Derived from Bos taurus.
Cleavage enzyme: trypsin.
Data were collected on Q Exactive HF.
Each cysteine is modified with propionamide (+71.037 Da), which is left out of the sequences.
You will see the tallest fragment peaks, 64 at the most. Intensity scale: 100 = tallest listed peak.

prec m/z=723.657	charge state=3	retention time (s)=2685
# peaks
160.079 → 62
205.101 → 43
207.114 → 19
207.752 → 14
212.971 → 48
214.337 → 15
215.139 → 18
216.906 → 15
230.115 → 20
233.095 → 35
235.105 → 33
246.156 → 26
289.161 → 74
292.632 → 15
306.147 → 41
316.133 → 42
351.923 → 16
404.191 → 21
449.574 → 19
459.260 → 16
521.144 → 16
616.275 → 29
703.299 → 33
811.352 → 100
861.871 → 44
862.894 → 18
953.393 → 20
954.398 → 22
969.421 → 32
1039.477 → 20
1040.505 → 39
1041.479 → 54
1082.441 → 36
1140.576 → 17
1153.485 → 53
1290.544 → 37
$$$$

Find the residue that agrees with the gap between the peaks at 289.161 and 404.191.
The gap comes to 115.030. The residue that fits is aspartate (D), residue mass 115.027.

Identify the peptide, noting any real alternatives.
MTTLTPAYHAESYSPDDNR
Estimated confidence: 99%

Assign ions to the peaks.
289.161 y2+, 404.191 y3+, 616.275 y5+, 703.299 y6+, 953.393 y8+, 1082.441 y9+, 1153.485 y10+, 1290.544 y11+, 811.352 y14++, 861.871 y15++, 233.095 b2+, 316.133 b3-H2O+, 205.101 a2+, 306.147 a3+, 215.139 internal TL, 954.398 y8+ 13C

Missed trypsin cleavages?
None were missed.

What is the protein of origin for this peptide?
Glutamine-dependent NAD(+) synthetase (NADSYN1, Q3ZBF0), residues 650 to 668.

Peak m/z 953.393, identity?
What appears at m/z 953.393 is y8+, namely the last 8 residues (SYSPDDNR), charge 1+.

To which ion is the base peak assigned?
m/z 811.352 represents y14++, namely the last 14 residues (PAYHAESYSPDDNR), charge 2+.